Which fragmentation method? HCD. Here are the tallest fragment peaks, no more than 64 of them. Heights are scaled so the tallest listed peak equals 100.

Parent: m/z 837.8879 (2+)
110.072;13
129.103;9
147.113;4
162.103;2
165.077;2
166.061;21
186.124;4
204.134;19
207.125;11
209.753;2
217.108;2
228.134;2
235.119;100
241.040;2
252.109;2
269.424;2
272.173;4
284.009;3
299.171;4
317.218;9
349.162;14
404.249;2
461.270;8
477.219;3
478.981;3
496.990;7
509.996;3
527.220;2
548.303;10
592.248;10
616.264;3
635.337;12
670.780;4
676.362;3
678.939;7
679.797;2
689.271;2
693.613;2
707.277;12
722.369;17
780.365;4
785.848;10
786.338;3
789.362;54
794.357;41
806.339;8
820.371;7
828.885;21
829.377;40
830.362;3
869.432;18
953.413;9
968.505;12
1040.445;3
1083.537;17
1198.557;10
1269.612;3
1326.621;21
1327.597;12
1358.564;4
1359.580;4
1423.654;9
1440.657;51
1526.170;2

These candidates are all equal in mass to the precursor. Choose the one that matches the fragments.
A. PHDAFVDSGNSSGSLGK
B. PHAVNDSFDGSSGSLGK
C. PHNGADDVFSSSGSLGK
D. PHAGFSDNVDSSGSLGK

Which one? C, PHNGADDVFSSSGSLGK.

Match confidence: confident, 99%
Labelled peaks: immonium H (110.072), y1-18 (129.103), y1 (147.113), y2-18 (186.124), y2 (204.134), a2 (207.125), b2-18 (217.108), b2 (235.119), internal HN (252.109), y3 (317.218), b3 (349.162), y4 (404.249), y5 (461.270), b5 (477.219), y6 (548.303), b6 (592.248), y7 (635.337), b14-18^2+ (670.780), b7-18 (689.271), b7 (707.277), y8 (722.369), y16-18^2+ (780.365), y16^2+ (789.362), b8 (806.339), precursor-18^2+ (828.885), precursor-17^2+ (829.377), y9 (869.432), b9 (953.413), y10 (968.505), b10 (1040.445), y11 (1083.537), y12 (1198.557), y13 (1269.612), y14 (1326.621), b14 (1358.564), y15 (1440.657)